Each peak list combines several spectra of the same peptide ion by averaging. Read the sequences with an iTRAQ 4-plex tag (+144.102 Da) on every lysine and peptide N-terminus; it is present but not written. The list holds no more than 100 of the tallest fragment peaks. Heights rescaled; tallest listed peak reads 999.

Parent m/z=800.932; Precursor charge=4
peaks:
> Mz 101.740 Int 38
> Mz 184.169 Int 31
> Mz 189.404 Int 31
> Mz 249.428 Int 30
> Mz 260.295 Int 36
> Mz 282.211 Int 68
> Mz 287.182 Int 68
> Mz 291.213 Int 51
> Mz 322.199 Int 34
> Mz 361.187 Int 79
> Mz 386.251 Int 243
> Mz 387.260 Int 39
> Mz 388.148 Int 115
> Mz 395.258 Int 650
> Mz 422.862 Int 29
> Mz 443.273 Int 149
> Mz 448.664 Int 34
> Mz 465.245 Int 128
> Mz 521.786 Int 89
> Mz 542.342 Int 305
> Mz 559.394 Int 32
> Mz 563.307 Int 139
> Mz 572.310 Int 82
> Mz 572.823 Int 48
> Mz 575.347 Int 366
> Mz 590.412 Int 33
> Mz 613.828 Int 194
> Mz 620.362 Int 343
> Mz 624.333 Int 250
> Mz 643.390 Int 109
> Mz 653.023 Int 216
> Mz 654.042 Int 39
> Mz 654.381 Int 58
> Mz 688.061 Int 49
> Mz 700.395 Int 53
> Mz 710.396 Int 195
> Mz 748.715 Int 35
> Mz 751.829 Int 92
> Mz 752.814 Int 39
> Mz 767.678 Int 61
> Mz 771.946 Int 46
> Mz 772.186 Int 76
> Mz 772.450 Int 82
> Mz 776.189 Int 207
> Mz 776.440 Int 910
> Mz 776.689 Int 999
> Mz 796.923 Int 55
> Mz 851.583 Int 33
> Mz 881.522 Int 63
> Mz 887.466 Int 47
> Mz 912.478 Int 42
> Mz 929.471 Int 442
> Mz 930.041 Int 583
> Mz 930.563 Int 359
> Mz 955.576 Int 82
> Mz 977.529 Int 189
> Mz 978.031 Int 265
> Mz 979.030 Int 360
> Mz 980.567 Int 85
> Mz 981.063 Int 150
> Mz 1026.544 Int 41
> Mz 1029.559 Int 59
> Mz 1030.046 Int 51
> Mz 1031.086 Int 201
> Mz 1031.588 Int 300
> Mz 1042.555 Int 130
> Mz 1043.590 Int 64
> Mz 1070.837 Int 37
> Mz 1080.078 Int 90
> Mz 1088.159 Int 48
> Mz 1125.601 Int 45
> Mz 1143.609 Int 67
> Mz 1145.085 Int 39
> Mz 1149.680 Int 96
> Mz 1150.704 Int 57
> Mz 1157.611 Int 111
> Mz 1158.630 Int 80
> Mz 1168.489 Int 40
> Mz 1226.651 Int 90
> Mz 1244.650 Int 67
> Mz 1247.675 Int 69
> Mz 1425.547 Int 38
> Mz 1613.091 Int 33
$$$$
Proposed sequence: AAVGVTGNDITTPPNKEPPPS[+79.9663]PEKK (0.99)
Chemical formula: C127[13C]12H231N34[15N]4O45P | From protein: Microtubule-associated protein 4 (Map4, P27546) | Position in protein: 647-671 | Organism: Mus musculus
Interpreted peaks: [(282.211, "y(2)^2+"), (287.182, "b(2)"), (291.213, "y(1)"), (386.251, "b(3)"), (387.260, "b(3) 13C"), (388.148, "TGND internal"), (395.258, "y(4)^2+"), (443.273, "b(4)"), (542.342, "b(5)"), (575.347, "y(8)-98^2+"), (624.333, "y(8)^2+"), (643.390, "b(6)"), (653.023, "y(13)^3+"), (710.396, "PPNKE internal"), (776.440, "prec-98^4+"), (776.689, "prec-98^4+ 13C"), (881.522, "y(12)-98^2+"), (929.471, "b(9)"), (930.041, "y(13)-98^2+"), (955.576, "y(6)-98"), (977.529, "b(17)^2+"), (978.031, "b(17)^2+ 13C"), (979.030, "y(13)^2+"), (980.567, "y(14)-98^2+"), (981.063, "y(14)-98^2+ 13C"), (1029.559, "y(14)^2+"), (1030.046, "y(14)^2+ 13C"), (1031.086, "y(15)-98^2+"), (1031.588, "y(15)-98^2+ 13C"), (1042.555, "b(10)"), (1080.078, "y(15)^2+"), (1125.601, "b(11)-18"), (1143.609, "b(11)"), (1149.680, "y(8)-98"), (1157.611, "b(21)-98^2+"), (1226.651, "b(12)-18"), (1244.650, "b(12)"), (1247.675, "y(8)")]

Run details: The sample material stems from Mus musculus. Fragmentation was carried out by HCD.